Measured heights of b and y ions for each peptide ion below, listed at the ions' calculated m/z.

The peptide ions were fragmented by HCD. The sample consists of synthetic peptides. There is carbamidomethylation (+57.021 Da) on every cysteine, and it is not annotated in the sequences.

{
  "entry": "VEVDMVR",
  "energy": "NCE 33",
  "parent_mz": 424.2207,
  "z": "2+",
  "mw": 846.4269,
  "mzs": [175.119, 229.118, 274.187, 405.228, 520.255, 619.323, 748.366],
  "intensities": [39, 37, 8, 58, 41, 100, 57],
  "ion": ["y1", "b2", "y2", "y3", "y4", "y5", "y6"]
}

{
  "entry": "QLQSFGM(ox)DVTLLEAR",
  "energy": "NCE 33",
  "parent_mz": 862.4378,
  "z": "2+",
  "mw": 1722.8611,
  "mzs": [175.119, 242.150, 246.156, 375.199, 488.283, 601.367, 702.414, 801.483, 916.510, 1063.545, 1120.567, 1267.635, 1354.667],
  "intensities": [64, 10, 58, 57, 51, 30, 93, 38, 58, 17, 100, 25, 30],
  "ion": ["y1", "b2", "y2", "y3", "y4", "y5", "y6", "y7", "y8", "y9", "y10", "y11", "y12"]
}

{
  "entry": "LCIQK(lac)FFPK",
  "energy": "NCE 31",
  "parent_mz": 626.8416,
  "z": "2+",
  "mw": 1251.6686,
  "mzs": [147.113, 244.166, 391.234, 433.742, 490.284, 538.302, 553.789, 715.381, 738.419, 866.477, 979.561],
  "intensities": [54, 100, 69, 3, 16, 26, 2, 25, 34, 77, 80],
  "ion": ["y1", "y2", "y3", "y6^2", "y7^2", "y4", "b8^2", "b5", "y5", "y6", "y7"]
}